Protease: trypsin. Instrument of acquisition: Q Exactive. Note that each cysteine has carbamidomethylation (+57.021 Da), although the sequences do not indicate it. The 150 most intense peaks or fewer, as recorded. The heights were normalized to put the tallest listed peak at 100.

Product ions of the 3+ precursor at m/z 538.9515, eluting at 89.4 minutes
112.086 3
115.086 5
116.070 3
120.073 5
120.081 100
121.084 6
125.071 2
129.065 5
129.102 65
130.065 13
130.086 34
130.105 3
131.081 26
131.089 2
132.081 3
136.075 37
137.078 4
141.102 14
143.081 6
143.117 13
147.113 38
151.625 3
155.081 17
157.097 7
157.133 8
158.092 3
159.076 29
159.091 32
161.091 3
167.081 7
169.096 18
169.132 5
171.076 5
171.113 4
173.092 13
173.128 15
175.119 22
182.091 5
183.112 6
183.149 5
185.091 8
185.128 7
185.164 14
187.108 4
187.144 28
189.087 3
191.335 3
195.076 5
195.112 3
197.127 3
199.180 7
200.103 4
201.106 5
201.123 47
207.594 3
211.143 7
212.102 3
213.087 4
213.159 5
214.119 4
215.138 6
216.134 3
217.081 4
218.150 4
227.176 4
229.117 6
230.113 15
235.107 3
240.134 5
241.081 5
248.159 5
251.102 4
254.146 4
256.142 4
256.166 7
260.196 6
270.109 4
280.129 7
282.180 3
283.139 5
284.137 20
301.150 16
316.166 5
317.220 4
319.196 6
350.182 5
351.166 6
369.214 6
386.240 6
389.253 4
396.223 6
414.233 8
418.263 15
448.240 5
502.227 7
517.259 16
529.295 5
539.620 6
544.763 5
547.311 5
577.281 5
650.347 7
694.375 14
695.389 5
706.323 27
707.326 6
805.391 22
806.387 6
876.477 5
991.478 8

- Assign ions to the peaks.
  y1 +K 147.11 | y2 +A 218.15 | y3 +T 319.20 | y4 +E 448.24 | y5 +E 577.28 | y6 +E 706.32 | y7 +V 805.39 | y8 +W 991.48 | y9++ +P 544.76 | b2 +SA 159.08 | b3 +A 230.11 | b4 +A 301.15 | b5 +L 414.23 | y1-H2O 129.10 | y1-NH3 130.09 | y2-NH3 201.12 | b3-H2O 212.10 | b4-H2O 283.14 | b5-H2O 396.22 | a2 131.08 | a5 386.24 | internal-AAA 214.12 | internal-AAL 256.17 | W immonium 159.09 | y1-H2O iso1 130.11 | y1-NH3 iso1 131.09 | y6 iso1 707.33 | y7 iso1 806.39

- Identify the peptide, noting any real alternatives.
  SAAALLPWVEEETAK (prob. 0.99)

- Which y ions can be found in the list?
  y1, y2, y3, y4, y5, y6, y7, y8 and y9.